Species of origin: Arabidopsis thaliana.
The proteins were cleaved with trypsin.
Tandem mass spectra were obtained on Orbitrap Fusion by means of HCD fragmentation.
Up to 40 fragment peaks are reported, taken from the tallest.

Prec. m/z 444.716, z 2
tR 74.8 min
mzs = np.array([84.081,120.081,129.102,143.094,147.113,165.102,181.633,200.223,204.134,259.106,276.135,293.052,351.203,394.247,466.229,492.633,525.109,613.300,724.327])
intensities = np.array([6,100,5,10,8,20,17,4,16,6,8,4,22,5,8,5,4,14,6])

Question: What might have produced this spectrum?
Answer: FQFDFGK (prob. 99%)

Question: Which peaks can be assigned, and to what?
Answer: imm(K-NH3) 84.081 | imm(F) 120.081 | y1-H2O 129.102 | y1 147.113 | y2 204.134 | b2-NH3 259.106 | b2 276.135 | y3 351.203 | y4 466.229 | y5 613.300 | y6-NH3 724.327